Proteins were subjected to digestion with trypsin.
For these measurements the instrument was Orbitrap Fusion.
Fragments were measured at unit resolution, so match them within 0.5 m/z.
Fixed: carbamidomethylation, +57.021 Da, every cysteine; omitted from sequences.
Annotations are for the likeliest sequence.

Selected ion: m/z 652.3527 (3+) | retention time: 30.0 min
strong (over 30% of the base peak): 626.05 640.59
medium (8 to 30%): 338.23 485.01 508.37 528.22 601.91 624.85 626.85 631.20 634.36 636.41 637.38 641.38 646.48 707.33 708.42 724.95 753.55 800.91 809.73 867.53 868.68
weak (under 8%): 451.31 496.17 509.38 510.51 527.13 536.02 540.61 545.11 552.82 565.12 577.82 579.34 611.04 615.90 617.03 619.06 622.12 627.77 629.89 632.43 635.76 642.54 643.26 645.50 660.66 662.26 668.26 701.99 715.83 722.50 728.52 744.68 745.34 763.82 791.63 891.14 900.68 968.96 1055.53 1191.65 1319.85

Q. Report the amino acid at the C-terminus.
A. That is arginine (R).

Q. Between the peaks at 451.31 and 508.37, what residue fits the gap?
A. The step is 57.06; glycine (G) has residue mass 57.02 and matches it.

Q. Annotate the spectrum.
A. 338.23 -> y2 +YR, 451.31 -> y3 +I, 508.37 -> y4 +G, 579.34 -> y5 +A, 636.41 -> y6 +G, 707.33 -> y7 +A, 867.53 -> y8 +C, 485.01 -> y9 2+ +T, 1055.53 -> y10 +S, 528.22 -> y10 2+, 601.91 -> y11 2+ +F, 701.99 -> y13 2+ +SI, 800.91 -> y15 2+ +PT, 640.59 -> b6, 753.55 -> b7 +I, 900.68 -> b8 +F, 545.11 -> b10 2+ +ST, 624.85 -> b11 2+ +C, 1319.85 -> b12 +A, 660.66 -> b12 2+, 809.73 -> b16 2+, 891.14 -> b17 2+ +Y, 615.90 -> b11-H2O 2+, 646.48 -> precursor-H2O 3+, 509.38 -> y4 iso1, 637.38 -> y6 iso1, 708.42 -> y7 iso1

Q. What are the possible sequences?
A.
1. LLKPTSIFSTCAGAGIYR	99%